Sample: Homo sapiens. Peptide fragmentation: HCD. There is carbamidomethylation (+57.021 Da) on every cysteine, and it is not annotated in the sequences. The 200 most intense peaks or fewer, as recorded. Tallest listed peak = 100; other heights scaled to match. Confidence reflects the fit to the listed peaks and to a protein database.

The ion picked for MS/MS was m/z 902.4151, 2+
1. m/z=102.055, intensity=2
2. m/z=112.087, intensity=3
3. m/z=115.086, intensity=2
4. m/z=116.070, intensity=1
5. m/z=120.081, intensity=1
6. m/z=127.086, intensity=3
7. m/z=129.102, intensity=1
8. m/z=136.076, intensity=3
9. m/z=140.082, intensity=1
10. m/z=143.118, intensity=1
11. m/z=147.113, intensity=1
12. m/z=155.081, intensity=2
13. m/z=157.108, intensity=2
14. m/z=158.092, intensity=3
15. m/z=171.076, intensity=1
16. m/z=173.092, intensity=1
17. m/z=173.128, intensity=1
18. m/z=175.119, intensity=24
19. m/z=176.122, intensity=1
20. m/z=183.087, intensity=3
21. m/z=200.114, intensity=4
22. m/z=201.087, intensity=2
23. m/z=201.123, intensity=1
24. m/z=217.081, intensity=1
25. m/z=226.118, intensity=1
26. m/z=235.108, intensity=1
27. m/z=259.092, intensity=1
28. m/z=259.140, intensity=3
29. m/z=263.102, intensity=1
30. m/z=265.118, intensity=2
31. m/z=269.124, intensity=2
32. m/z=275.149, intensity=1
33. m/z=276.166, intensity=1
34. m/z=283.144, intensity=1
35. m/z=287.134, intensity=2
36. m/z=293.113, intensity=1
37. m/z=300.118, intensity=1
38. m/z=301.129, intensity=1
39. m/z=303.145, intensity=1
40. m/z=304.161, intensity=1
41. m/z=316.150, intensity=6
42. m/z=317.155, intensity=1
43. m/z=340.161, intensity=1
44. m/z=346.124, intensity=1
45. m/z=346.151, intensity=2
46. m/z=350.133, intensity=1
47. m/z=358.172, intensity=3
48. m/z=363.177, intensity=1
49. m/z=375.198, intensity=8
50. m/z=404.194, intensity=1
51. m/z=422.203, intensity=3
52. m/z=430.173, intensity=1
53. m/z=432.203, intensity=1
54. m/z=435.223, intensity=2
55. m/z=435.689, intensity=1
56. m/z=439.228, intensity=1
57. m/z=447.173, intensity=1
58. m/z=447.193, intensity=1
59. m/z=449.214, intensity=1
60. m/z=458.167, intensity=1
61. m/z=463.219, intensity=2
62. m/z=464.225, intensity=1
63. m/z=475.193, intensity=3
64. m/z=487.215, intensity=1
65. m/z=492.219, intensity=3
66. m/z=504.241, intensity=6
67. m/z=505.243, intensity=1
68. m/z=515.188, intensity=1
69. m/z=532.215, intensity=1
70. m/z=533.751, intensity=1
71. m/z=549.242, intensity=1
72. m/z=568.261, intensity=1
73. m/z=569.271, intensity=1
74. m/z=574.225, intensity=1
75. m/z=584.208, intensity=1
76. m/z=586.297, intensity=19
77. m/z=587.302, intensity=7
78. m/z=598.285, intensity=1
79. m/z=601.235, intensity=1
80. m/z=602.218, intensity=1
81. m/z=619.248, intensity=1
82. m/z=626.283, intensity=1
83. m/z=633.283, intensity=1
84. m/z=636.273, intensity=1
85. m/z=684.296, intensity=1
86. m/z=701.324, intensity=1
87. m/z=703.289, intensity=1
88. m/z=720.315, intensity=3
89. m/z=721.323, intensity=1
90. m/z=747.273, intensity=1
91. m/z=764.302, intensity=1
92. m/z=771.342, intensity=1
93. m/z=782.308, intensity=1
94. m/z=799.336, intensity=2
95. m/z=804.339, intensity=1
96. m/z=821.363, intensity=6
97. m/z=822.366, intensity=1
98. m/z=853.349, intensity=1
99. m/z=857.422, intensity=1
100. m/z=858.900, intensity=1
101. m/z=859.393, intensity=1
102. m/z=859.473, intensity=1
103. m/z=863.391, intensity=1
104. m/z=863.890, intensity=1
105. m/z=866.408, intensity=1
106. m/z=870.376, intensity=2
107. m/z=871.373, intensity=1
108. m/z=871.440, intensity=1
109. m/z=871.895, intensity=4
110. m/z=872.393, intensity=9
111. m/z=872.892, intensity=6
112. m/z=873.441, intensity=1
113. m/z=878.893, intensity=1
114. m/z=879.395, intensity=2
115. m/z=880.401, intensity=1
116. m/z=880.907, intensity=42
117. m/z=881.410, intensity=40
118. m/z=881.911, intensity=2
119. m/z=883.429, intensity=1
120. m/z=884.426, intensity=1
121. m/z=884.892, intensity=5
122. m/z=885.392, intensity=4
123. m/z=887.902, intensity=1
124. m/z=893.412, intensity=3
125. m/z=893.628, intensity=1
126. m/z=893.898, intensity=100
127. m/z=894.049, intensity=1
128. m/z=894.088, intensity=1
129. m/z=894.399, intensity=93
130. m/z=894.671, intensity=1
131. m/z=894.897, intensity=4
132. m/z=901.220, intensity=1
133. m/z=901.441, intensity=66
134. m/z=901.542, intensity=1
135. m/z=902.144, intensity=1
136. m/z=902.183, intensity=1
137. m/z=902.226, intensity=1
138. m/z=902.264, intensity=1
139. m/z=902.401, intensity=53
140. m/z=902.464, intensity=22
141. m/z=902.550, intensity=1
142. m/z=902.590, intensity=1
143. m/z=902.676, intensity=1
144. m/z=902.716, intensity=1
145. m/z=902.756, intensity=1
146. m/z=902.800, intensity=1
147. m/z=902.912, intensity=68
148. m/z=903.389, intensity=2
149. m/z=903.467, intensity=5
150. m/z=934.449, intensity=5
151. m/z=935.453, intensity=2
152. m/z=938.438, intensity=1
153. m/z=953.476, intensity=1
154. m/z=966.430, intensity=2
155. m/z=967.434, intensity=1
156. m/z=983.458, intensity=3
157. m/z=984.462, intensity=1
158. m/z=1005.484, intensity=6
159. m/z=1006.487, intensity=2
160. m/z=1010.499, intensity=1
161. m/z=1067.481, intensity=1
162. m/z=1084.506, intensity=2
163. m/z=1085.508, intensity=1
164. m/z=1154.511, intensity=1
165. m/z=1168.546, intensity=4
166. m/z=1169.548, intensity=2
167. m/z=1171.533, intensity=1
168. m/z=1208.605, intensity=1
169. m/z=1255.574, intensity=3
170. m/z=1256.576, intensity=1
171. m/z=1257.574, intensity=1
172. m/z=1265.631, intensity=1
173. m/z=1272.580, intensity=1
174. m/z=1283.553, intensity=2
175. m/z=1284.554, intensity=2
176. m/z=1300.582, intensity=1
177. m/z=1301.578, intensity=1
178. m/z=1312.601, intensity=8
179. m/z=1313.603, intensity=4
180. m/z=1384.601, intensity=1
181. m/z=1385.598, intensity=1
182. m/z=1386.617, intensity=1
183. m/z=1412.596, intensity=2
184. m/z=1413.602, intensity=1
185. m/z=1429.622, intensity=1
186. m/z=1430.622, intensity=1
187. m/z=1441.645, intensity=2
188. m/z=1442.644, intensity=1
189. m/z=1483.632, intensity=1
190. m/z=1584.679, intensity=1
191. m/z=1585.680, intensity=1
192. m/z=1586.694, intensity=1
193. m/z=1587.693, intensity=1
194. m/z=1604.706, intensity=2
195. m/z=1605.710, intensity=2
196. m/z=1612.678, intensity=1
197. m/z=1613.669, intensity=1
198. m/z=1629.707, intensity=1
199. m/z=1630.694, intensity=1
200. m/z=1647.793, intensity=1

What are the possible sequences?
[Carbamyl]-RYEGSYALTSEEAER, 99%

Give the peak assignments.
893.898: parent-NH3²⁺, 894.399: parent-NH3²⁺ isotope, 175.119: y1, 1312.601: y12, 375.198: y3, 1005.484: y9, 821.363: y7, 504.241: y4, 934.449: y8, 894.897: parent-NH3²⁺ 2nd isotope, 1313.603: y12 isotope, 200.114: b1, 1168.546: y10, 158.092: y1-NH3, 720.315: y6, 475.193: b3-NH3, 136.076: imm. Y, 492.219: b3, 893.412: parent-H2O²⁺, 1255.574: y11, 983.458: b8, 358.172: y3-NH3, 112.087: imm. R-NH3, 870.376: b7, 1412.596: b12-NH3, 1006.487: y9 isotope, 287.134: y2-NH3, 1604.706: y14, 346.151: b2-NH3, 102.055: imm. E, 435.223: int. SYAL, 1441.645: y13, 1283.553: b11-NH3, 201.087: int. EA, 157.108: y1-H2O, 1605.710: y14 isotope, 1084.506: b9, 966.430: b8-NH3, 935.453: y8 isotope, 1169.548: y10 isotope, 799.336: b6, 265.118: int. YE-CO, 1284.554: b11-NH3 isotope, 1256.576: y11 isotope, 853.349: b7-NH3, 1413.602: b12-NH3 isotope, 1442.644: y13 isotope, 1429.622: b12, 176.122: y1 isotope, 1612.678: b14-NH3, 633.283: y5, 1300.582: b11, 822.366: y7 isotope, 532.215: b4-NH3, 505.243: y4 isotope, 346.124: int. SEE, 619.248: b5-NH3, 293.113: int. YE, 435.689: b7²⁺, 217.081: int. SE, 984.462: b8 isotope, 1067.481: b9-NH3, 304.161: y2, 447.173: int. TSEE, 1085.508: b9 isotope, 1613.669: b14-NH3 isotope, 1301.578: b11 isotope, 235.108: int. YA, 1257.574: y11 2nd isotope, 721.323: y6 isotope, 1430.622: b12 isotope, 1629.707: b14, 487.215: y4-NH3, 1272.580: a11, 636.273: b5, 533.751: b9-H2O²⁺, 1483.632: b13-NH3, 782.308: b6-NH3, 363.177: b2, 259.092: int. EE, 703.289: y6-NH3, 871.373: b7 isotope, 771.342: a6, 804.339: y7-NH3, 1171.533: b10, 1154.511: b10-NH3, 549.242: b4, 967.434: b8-NH3 isotope, 173.092: int. EA-CO, 350.133: int. YEG

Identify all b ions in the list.
b1, b2, b3, b4, b5, b6, b7, b8, b9, b10, b11, b12 and b14.

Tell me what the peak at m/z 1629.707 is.
At m/z 1629.707 the ion is b14, which denotes the first 14 residues (RYEGSYALTSEEAE), charge 1+.

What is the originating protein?
Caveolae-associated protein 2 (CAVIN2, O95810), residues 394 to 408.

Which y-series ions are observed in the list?
y1, y2, y3, y4, y5, y6, y7, y8, y9, y10, y11, y12, y13 and y14.